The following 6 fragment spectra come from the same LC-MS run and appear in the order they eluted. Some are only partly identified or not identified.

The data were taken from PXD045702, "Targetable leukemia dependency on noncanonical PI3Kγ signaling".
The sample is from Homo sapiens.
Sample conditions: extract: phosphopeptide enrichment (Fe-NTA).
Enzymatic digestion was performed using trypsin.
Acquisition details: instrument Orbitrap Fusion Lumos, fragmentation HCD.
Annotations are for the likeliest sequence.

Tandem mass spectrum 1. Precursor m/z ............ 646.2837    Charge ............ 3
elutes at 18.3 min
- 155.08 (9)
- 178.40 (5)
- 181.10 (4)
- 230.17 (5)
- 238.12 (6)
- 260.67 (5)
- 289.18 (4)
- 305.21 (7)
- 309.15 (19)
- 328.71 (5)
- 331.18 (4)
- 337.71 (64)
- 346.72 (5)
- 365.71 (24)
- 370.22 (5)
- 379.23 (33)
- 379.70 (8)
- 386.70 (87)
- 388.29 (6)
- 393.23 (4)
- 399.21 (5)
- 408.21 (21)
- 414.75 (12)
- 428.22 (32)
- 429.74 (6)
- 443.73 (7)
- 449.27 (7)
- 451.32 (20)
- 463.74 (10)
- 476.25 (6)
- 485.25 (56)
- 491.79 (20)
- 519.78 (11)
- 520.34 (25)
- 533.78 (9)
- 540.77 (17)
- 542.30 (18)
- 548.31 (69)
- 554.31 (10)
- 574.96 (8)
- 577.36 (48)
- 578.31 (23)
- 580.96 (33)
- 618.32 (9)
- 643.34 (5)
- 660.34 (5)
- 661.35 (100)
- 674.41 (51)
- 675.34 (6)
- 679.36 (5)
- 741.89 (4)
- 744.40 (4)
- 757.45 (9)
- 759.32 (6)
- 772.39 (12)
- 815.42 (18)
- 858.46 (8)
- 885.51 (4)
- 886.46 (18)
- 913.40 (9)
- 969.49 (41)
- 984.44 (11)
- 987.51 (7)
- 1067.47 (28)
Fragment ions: [(155.08, "int(PG)"), (260.67, "y2-H3PO4++"), (289.18, "y3-H3PO4++"), (305.21, "cleaved tag"), (337.71, "y4-H3PO4++"), (386.70, "y4++"), (428.22, "y5-H3PO4++"), (449.27, "b2"), (451.32, "y1"), (463.74, "y6-H3PO4++"), (520.34, "y2-H3PO4"), (540.77, "y8-H3PO4++"), (577.36, "y3-H3PO4"), (578.31, "b3"), (618.32, "y2"), (661.35, "b4-H3PO4"), (674.41, "y4-H3PO4"), (675.34, "y3"), (759.32, "b4"), (772.39, "y4"), (815.42, "b6-H3PO4"), (886.46, "b7-H3PO4"), (913.40, "b6"), (984.44, "b7"), (1067.47, "b8-H3PO4")]
Sequence: (+304.21)-GSET(+79.97)PGAT(+79.97)PGS(+79.97)K(+304.21)
Estimated confidence: 99%
Formula: C60[13C]14H126N15[15N]4O34P3 | Explained intensity: 55% | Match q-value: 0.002 | Protein match: Splicing factor 3B subunit 1 (SF3B1, O75533)

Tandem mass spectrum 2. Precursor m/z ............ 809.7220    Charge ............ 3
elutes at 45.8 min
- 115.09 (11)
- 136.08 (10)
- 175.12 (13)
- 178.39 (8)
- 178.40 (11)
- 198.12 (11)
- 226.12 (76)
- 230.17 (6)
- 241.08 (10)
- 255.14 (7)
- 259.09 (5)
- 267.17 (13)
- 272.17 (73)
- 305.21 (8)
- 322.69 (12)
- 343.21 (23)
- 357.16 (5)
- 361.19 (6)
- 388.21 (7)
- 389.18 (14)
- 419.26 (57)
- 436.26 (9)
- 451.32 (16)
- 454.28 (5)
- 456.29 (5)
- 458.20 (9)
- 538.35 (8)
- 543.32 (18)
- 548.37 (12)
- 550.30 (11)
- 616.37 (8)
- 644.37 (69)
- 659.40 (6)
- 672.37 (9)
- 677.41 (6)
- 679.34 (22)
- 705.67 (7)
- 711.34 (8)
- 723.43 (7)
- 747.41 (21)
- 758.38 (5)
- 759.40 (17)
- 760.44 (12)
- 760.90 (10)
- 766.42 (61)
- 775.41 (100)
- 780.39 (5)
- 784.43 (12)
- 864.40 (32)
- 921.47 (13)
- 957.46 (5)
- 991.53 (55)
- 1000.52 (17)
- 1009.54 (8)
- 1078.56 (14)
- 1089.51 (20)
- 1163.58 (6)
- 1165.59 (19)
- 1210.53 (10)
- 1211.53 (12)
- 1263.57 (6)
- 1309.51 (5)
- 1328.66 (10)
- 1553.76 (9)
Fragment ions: [(136.08, "imm. Y"), (175.12, "y1"), (198.12, "int(PQ-CO)"), (226.12, "int(PQ)"), (255.14, "y2-NH3"), (272.17, "y2"), (305.21, "cleaved tag"), (357.16, "int(PQM)"), (389.18, "int(PQY)"), (419.26, "b1"), (454.28, "y4-H3PO4"), (616.37, "a3"), (644.37, "b3"), (747.41, "a4"), (758.38, "b4-NH3"), (766.42, "y8-H3PO4"), (775.41, "b4"), (864.40, "y8"), (991.53, "y10-H3PO4"), (1000.52, "b6"), (1078.56, "y11-H3PO4"), (1089.51, "y10"), (1163.58, "b7"), (1165.59, "y12-H3PO4"), (1263.57, "y12"), (1328.66, "y13-H3PO4"), (1553.76, "y15-H3PO4")]
Sequence: (+304.21)-NPQMPQYSSPQPGSALS(+79.97)PR picked at isotope +1
Estimated confidence: 60%
Alternative assignments: (+304.21)-NPQMPQYSSPQPGS(+79.97)ALSPR picked at isotope +1 [40%]
The site of the modification is ambiguous.
Protein match: AT-rich interactive domain-containing protein 1A (ARID1A, O14497)

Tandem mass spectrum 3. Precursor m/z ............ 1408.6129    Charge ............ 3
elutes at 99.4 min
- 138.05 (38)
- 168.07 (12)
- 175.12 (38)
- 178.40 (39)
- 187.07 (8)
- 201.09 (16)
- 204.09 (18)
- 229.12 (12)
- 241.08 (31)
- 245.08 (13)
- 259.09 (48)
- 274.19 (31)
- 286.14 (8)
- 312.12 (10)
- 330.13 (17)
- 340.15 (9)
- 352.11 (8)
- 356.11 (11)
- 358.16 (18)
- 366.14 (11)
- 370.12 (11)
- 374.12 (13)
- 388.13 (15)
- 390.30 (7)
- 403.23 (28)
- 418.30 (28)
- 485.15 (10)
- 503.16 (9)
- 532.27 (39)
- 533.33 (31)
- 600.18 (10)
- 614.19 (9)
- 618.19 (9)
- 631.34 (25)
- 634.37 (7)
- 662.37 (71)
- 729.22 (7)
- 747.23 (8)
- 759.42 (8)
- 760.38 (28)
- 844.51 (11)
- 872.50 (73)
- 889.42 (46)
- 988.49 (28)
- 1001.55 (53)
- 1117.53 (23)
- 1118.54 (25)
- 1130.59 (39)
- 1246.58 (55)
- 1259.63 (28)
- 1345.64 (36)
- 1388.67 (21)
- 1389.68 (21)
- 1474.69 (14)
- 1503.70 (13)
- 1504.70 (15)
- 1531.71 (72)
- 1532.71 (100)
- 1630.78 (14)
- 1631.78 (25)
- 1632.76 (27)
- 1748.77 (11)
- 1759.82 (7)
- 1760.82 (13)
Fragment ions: [(175.12, "y1"), (187.07, "int(GE)"), (201.09, "int(EA)"), (229.12, "int(EV)"), (241.08, "int(EE-H2O)"), (245.08, "int(DE)"), (259.09, "int(EE)"), (274.19, "y2"), (286.14, "int(EVG)"), (312.12, "int(EEA-H2O)"), (330.13, "int(EEA)"), (340.15, "int(EEV-H2O)"), (356.11, "int(EED-H2O)"), (358.16, "int(EEV)"), (370.12, "int(EEE-H2O)"), (374.12, "int(EED)"), (388.13, "int(EEE)"), (390.30, "a1"), (403.23, "y3"), (418.30, "b1"), (503.16, "int(EEED)"), (532.27, "y4"), (533.33, "b2"), (631.34, "y5"), (634.37, "a3"), (662.37, "b3"), (759.42, "b4"), (760.38, "y6"), (844.51, "a5"), (872.50, "b5"), (889.42, "y7"), (988.49, "y8"), (1001.55, "b6"), (1117.53, "y9"), (1118.54, "y9 M+1"), (1130.59, "b7"), (1246.58, "y10"), (1259.63, "b8"), (1345.64, "y11"), (1388.67, "b9"), (1389.68, "b9 M+1"), (1474.69, "y12"), (1503.70, "b10"), (1504.70, "b10 M+1"), (1531.71, "y13"), (1532.71, "y13 M+1"), (1630.78, "y14"), (1631.78, "y14 M+1"), (1759.82, "y15"), (1760.82, "y15 M+1")]
Sequence: (+304.21)-IDEPIEEEEDEDEEEEAEEVGEVEEVEEVEEVR picked at isotope +1
Estimated confidence: 99%
Formula: C168[13C]7H269N37[15N]2O81 | Explained intensity: 86% | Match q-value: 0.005 | Protein match: DBIRD complex subunit ZNF326 (ZNF326, Q5BKZ1)

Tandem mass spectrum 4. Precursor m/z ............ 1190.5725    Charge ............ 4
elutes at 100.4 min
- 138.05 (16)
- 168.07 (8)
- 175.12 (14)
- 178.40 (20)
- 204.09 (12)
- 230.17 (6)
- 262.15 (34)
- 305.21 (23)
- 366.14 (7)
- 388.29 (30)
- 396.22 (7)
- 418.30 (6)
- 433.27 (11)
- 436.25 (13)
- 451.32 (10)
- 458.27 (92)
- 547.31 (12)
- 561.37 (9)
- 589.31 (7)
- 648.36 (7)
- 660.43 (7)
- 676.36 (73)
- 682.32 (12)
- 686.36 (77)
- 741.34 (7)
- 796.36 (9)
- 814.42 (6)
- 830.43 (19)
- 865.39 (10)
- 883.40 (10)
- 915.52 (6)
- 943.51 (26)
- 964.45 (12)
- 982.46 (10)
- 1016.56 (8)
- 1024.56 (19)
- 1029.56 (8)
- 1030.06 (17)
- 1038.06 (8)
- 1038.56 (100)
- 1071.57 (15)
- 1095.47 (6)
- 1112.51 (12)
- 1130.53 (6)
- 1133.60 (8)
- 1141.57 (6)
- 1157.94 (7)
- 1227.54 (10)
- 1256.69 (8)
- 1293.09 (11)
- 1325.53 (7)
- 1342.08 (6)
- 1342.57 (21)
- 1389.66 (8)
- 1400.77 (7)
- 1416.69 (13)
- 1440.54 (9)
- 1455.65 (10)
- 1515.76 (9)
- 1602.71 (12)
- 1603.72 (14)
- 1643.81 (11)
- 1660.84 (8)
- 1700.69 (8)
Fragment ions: [(175.12, "y1"), (262.15, "y2"), (305.21, "cleaved tag"), (396.22, "int(PGLQ)"), (433.27, "b1"), (436.25, "int(PPLQ)"), (458.27, "y4"), (547.31, "b2"), (561.37, "int(QK(+304.21))"), (589.31, "y5"), (648.36, "a3"), (660.43, "int(VQK(+304.21))"), (676.36, "b3"), (682.32, "int(PPLQMD)"), (686.36, "y6"), (814.42, "y7"), (830.43, "b5"), (915.52, "a6"), (943.51, "b6"), (1029.56, "b13-H2O++"), (1030.06, "b13-NH3++"), (1038.56, "b13++"), (1071.57, "b7"), (1095.47, "y9"), (1112.51, "y10-H3PO4"), (1227.54, "y11-H3PO4"), (1293.09, "y23-H3PO4++"), (1325.53, "y11"), (1342.08, "y23++"), (1342.57, "y12-H3PO4"), (1416.69, "b10"), (1440.54, "y12"), (1455.65, "y13-H3PO4"), (1515.76, "b11"), (1602.71, "y14-H3PO4"), (1603.72, "y14-H3PO4 M+1"), (1643.81, "b12"), (1700.69, "y14")]
Sequence: (+304.21)-QNEPGLQTEDVQK(+304.21)PPLQMDN(+0.98)SVFLDDDS(+79.97)NQPMPVSR picked at isotope +1
Estimated confidence: 40%
Alternative assignments: (+304.21)-QNEPGLQTEDVQK(+304.21)PPLQMDNSVFLDDDS(+79.97)NQPMPVSR picked at isotope +2 [25%]; (+304.21)-QNEPGLQTEDVQK(+304.21)PPLQ(+0.98)MDNSVFLDDDS(+79.97)NQPMPVSR picked at isotope +1 [25%]
The extra dalton could be deamidation or an isotope peak.
Protein match: UPF0688 protein C1orf174 (C1orf174, Q8IYL3)

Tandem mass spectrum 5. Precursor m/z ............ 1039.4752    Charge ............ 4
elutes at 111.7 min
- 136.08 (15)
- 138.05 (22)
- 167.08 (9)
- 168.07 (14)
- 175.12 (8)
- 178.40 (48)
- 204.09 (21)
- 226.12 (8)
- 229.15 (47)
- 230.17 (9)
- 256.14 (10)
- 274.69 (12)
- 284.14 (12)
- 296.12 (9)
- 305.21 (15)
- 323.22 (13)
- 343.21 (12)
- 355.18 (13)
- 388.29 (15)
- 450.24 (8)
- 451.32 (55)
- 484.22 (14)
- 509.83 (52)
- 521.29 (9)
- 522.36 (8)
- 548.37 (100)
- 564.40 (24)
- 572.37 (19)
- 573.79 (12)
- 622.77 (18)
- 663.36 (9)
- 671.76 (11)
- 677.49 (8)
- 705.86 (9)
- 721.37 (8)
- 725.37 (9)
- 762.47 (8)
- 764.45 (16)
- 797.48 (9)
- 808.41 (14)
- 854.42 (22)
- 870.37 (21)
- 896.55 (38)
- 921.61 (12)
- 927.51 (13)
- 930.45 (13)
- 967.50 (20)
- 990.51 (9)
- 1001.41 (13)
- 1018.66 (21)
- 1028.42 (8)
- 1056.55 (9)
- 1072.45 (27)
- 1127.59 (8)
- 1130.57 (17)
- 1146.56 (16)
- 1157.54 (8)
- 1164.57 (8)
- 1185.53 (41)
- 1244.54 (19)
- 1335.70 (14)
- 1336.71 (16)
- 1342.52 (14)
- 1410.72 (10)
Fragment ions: [(136.08, "imm. Y"), (274.69, "y2++"), (305.21, "cleaved tag"), (355.18, "int(PWA)"), (451.32, "y1"), (484.22, "int(PWAE)"), (521.29, "b2"), (548.37, "y2"), (705.86, "y9++"), (725.37, "b4"), (764.45, "y4"), (854.42, "b5"), (927.51, "y5"), (967.50, "b6"), (1056.55, "y6"), (1127.59, "y7"), (1130.57, "b7"), (1410.72, "y9")]
Sequence: (+304.21)-SEGFELYNNSTQNGS(+79.97)PES(+79.97)PQLPWAEYSEPK(+304.21) picked at isotope +1
Estimated confidence: 40%
Alternative assignments: (+304.21)-SEGFELYNNS(+79.97)TQNGS(+79.97)PESPQLPWAEYSEPK(+304.21) picked at isotope +1 [15%]; (+304.21)-SEGFELYNNS(+79.97)TQNGSPES(+79.97)PQLPWAEYSEPK(+304.21) picked at isotope +1 [10%]; (+304.21)-SEGFELYNNSTQN(+0.98)GS(+79.97)PES(+79.97)PQLPWAEYSEPK(+304.21) [5%]; anything else [30%]

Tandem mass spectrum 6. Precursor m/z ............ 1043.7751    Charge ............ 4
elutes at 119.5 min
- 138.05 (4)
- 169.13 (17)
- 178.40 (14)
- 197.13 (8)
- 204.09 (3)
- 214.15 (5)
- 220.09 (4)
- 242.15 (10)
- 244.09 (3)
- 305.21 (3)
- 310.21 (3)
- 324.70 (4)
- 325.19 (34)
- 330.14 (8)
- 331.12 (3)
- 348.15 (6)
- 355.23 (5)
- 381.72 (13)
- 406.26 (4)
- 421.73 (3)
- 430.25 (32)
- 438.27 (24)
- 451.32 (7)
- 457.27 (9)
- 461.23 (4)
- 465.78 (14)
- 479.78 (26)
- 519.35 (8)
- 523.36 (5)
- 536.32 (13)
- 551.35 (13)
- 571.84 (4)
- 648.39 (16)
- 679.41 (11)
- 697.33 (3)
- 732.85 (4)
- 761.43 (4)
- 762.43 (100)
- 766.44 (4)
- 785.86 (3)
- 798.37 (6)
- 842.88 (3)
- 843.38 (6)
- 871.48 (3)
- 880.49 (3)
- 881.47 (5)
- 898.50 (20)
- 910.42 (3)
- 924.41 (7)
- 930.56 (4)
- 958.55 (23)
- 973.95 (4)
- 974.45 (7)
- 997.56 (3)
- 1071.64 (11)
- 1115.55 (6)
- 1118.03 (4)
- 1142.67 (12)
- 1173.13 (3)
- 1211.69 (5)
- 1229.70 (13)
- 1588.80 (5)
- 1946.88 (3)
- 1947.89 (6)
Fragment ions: [(220.09, "y2"), (244.09, "int(DGA)"), (305.21, "cleaved tag"), (310.21, "int(PVL)"), (325.19, "int(PVQ)"), (330.14, "y3-H2O"), (331.12, "y3-NH3"), (348.15, "y3"), (355.23, "int(QLL)"), (406.26, "b1"), (438.27, "int(PVQL)"), (461.23, "y4"), (519.35, "b2"), (551.35, "int(PVQLL)"), (648.39, "b3"), (679.41, "int(PVQLLQ)"), (762.43, "b4"), (871.48, "int(PPK(+304.21)ED)"), (880.49, "y8-H2O"), (881.47, "y8-NH3"), (898.50, "y8"), (930.56, "a6"), (958.55, "b6"), (997.56, "y9"), (1071.64, "b7"), (1142.67, "b8"), (1211.69, "b9-H2O"), (1229.70, "b9")]
Sequence: (+304.21)-TLENPVLASPPK(+304.21)EDEDGAS(+79.97)EENYVPVQLLQSN picked at isotope +1
Estimated confidence: 50%
Alternative assignments: (+304.21)-TLENPVLASPPK(+304.21)EDEDGASEENY(+79.97)VPVQLLQSN picked at isotope +1 [25%]; (+304.21)-TLENPVLAS(+79.97)PPK(+304.21)EDEDGASEENYVPVQLLQSN picked at isotope +1 [5%]; anything else [20%]
The site of the modification is ambiguous.
Protein match: Transient receptor potential cation channel subfamily V member 2 (TRPV2, Q9Y5S1)